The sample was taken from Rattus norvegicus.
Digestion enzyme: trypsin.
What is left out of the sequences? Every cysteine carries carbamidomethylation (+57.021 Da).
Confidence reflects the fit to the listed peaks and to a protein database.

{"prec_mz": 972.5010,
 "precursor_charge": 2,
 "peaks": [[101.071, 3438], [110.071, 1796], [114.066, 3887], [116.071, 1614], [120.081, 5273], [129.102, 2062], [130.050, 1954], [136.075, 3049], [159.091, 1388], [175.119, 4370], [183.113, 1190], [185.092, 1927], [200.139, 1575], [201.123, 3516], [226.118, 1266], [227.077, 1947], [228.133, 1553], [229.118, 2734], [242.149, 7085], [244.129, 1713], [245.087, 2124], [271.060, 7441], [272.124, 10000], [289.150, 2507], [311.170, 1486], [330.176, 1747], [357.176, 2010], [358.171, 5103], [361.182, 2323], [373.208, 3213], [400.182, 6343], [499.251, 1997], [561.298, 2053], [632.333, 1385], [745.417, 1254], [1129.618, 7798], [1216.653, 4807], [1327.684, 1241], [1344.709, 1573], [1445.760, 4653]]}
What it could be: {"(carb)-DIQVTQSPSSLLASLGER": "80%", "other": "20%"}
Measured neutral mass: 1942.987 Da
What each peak is: 272.124 (b2), 1129.618 (y11), 242.149 (int(IQ)), 400.182 (b3), 1216.653 (y12), 1445.760 (y14), 175.119 (y1), 201.123 (int(VT)), 101.071 (Q immonium), 361.182 (y3), 561.298 (y5), 499.251 (b4), 185.092 (int(SP)), 244.129 (a2), 200.139 (int(QV-CO)), 1344.709 (y13), 228.133 (int(QV)), 632.333 (y6), 745.417 (y7), 1327.684 (y13-NH3), 183.113 (int(VT-H2O))